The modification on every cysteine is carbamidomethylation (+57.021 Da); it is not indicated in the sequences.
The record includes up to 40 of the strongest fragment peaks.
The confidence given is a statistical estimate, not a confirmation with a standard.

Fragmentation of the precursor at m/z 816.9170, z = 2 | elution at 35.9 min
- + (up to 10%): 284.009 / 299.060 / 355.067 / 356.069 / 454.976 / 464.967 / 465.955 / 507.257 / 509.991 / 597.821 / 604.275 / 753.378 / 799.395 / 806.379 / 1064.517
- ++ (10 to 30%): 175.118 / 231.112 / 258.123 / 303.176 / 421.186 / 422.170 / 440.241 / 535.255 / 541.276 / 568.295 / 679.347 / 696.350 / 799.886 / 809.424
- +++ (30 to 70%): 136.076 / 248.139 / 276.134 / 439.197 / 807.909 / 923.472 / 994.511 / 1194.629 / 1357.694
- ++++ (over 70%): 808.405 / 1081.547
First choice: QFYISANLQQHQR, 0.99
Formula: C72H109N23O21
Cleavages seen: 11 of 12
Protein: Zinc finger protein 211 (ZNF211, Q13398)
Residues: 143-155
Observed mass: 1631.819 Da
Stretches of unproven order: Q1-F2
Fragment matches: 136.08 is Imm-Y, 175.12 is y1, 248.14 is a2, 258.12 is b2-H2O, 276.13 is b2, 303.18 is y2, 421.19 is b3-H2O, 422.17 is b3-NH3, 439.20 is b3, 440.24 is y3, 535.26 is b4-NH3, 541.28 is y9^2, 568.30 is y4, 597.82 is y10^2, 679.35 is y11^2, 696.35 is y5, 806.38 is b7-H2O, 807.91 is parent-H2O^2, 808.41 is parent-NH3^2, 809.42 is y6, 923.47 is y7, 994.51 is y8, 1064.52 is y9-NH3, 1081.55 is y9, 1194.63 is y10, 1357.69 is y11

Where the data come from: The sample material stems from Homo sapiens. The digesting enzyme was trypsin. MS/MS fragmentation: HCD.